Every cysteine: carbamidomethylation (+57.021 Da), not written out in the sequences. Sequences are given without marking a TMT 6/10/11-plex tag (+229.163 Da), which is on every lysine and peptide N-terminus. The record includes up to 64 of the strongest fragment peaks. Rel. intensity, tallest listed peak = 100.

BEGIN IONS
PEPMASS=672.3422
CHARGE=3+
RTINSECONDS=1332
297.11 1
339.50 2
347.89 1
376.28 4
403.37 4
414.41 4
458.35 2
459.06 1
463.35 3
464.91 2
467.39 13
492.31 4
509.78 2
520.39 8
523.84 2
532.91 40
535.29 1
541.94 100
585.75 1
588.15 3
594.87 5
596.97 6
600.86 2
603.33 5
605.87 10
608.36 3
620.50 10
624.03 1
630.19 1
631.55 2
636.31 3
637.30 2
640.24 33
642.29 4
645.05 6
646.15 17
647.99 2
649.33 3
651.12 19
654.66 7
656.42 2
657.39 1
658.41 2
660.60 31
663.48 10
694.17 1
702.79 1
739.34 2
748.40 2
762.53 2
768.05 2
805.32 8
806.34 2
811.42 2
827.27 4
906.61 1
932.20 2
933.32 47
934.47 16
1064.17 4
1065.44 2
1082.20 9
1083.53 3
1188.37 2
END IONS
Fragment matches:
376.28	y(1)
463.35	y(2)
520.39	y(3)
827.27	y(5)
1082.20	y(8)
541.94	y(8)++
605.87	y(9)++
492.31	b(2)
620.50	b(3)
805.32	b(5)
933.32	b(6)
467.39	b(6)++
594.87	b(9)++
532.91	y(8)-H2O++
739.34	b(11)-H2O++
806.34	b(5) isotope
934.47	b(6) isotope
Leading candidate: VYQGQQPGTCM(+15.99)GSK
Match probability: 99%
PTMs: oxidation on M11
Formula: C79[13C]8H141N21[15N]2O27S2
Precursor error: +1.5 ppm
Explained intensity: 57%
Cleavages seen: 8 of 13
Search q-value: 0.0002
Protein: Adenine DNA glycosylase (MUTYH, Q9UIF7)
Position in protein: 493-506
Residues the ladder does not order: V1-Y2, G4-Q5, P7-T9, C10-M11

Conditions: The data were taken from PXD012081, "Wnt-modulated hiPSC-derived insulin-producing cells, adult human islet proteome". The sample was obtained from Homo sapiens. Sample details: run type: fraction series; material: hiPSC-derived pancreatic endocrine cells and adult pancreatic islets (mixed in TMT pool); extract: basic pH reversed-phase peptide fraction. Proteins were proteolysed with trypsin. MS instrument: Orbitrap Fusion | fragmentation: CID. The fragment scans are low resolution (about ±0.5 m/z).